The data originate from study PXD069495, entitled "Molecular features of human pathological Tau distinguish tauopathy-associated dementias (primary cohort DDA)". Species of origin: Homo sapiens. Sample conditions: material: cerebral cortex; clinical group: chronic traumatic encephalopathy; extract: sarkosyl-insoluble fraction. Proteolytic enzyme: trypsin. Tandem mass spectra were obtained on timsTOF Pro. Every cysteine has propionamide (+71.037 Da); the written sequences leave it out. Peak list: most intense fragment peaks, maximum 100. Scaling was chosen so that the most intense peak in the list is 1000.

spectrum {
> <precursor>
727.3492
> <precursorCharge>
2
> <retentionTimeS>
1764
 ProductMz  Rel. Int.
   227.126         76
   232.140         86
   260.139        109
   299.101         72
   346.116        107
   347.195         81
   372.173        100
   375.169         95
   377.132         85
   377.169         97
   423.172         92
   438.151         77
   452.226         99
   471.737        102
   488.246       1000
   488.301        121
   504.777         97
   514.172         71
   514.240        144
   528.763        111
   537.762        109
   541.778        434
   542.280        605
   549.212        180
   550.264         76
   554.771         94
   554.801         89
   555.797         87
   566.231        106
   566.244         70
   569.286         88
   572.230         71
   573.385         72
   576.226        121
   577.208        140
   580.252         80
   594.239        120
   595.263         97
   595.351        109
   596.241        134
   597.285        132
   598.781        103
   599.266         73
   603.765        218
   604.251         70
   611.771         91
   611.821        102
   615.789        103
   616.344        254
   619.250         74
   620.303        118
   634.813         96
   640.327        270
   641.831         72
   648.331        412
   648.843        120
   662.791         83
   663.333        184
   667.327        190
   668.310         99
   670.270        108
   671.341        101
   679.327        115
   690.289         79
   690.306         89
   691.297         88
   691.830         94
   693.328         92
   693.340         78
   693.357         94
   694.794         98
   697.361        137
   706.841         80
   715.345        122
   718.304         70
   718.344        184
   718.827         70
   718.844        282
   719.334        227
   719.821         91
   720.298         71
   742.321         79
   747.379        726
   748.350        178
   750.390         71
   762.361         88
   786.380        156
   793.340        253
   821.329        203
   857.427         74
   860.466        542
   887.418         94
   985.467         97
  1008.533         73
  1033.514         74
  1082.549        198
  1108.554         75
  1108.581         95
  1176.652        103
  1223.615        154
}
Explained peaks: 488.246 -> y4+ | 616.344 -> y5+ | 747.379 -> y6+ | 860.466 -> y7+ | 1108.581 -> y9+ | 554.801 -> y9++ | 611.821 -> y10++ | 640.327 -> y11++ | 346.116 -> b3+ | 594.239 -> b5+ | 576.226 -> b5-H2O+ | 577.208 -> b5-NH3+ | 690.289 -> b6-NH3+ | 821.329 -> b7-NH3+ | 718.344 -> precursor-H2O++ | 718.844 -> precursor-NH3++
Best hit: CGNTFLMKPSER
P(correct): 99%
Alternative assignments: nothing close
Theoretical neutral mass: 1452.6854 Da
Precursor error: -1.0 ppm
Bond coverage: 7 of 11
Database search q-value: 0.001
Protein: Methylmalonate-semialdehyde/malonate-semialdehyde dehydrogenase [acylating], mitochondrial (ALDH6A1, Q02252)
Protein positions: 202-213
Organism: Homo sapiens
Termini: one end was not made by the enzyme
Order not fixed by the main ion series: T4-F5, P9-R12